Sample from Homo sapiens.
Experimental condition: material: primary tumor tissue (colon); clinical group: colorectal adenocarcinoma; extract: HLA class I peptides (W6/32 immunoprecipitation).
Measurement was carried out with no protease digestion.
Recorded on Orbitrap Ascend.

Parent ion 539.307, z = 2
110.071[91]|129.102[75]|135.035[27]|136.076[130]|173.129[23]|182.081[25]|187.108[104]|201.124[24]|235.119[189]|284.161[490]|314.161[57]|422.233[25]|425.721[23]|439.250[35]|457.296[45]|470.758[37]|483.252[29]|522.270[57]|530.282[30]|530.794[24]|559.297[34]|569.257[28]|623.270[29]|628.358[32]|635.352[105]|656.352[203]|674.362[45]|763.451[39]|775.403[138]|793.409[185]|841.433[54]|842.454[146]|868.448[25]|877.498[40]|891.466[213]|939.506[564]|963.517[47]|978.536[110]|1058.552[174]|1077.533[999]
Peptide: VTNKISRPY
Assignment confidence: fairly high, 90%
Elemental formula: C48H80N14O14
Monoisotopic mass: 1076.5978 Da
Share of listed intensity explained: 13%
Backbone bonds with an ion: 6 of 8
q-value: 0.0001
Protein match: Cyclic AMP-responsive element-binding protein 3-like protein 1 (CREB3L1, Q96BA8)
Position in protein: 357-365
Taxon: Homo sapiens
Order taken from the database: S6-P8
Ion assignments: Imm-Y 136.08 | y8 978.54 | y5 635.35 | y4 522.27 | y7 877.50 | y6 763.45 | y7^2 439.25 | y1 182.08 | precursor-17^2 530.79 | b2 201.12 | a2 173.13
Apparently also in the isolation window: HPPAPGVHPPA (2+, m/z 538.79): y2 187.11 | b2 235.12 | y3 284.16 | b7 656.35 | y7 674.36 | b8 793.41 | y9 842.45 | y10 939.51